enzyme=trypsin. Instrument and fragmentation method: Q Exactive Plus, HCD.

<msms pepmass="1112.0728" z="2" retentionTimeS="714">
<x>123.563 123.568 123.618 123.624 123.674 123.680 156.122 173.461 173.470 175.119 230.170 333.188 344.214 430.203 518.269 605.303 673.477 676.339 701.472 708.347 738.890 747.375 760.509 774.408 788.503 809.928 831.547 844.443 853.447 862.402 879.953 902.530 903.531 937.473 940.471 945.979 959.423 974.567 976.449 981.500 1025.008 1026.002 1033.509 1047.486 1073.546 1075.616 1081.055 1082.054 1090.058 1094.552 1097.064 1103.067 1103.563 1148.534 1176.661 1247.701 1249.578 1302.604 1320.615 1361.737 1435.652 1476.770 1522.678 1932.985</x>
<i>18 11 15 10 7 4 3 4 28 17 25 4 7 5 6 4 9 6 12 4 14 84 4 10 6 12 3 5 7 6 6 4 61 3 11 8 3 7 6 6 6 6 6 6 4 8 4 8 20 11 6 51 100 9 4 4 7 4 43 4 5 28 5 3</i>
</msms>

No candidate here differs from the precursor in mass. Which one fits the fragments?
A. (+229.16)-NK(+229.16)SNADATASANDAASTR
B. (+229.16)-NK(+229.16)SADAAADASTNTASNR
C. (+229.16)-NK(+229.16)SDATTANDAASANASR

C, (+229.16)-NK(+229.16)SDATTANDAASANASR. Matched b and y ion counts: 9 for A, 10 for B and 32 for C.

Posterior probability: 0.99
Identified fragments:
175.119,y1
230.170,intact tag
333.188,y3
344.214,b1
430.203,y4-NH3
518.269,y5
605.303,y6
673.477,a2
676.339,y7
701.472,b2
738.890,b10(2+)
747.375,y8
760.509,a3
774.408,b11(2+)
788.503,b3
809.928,b12(2+)
844.443,b13-H2O(2+)
853.447,b13(2+)
862.402,y9
879.953,b14-H2O(2+)
903.531,b4
937.473,b15-NH3(2+)
940.471,y17(2+)
945.979,b15(2+)
959.423,y10-NH3
974.567,b5
976.449,y10
981.500,b16(2+)
1025.008,b17(2+)
1047.486,y11
1075.616,b6
1103.067,prec-H2O(2+)
1103.563,prec-NH3(2+)
1148.534,y12
1176.661,b7
1247.701,b8
1249.578,y13
1302.604,y14-H2O
1320.615,y14
1361.737,b9
1435.652,y15
1476.770,b10
1522.678,y16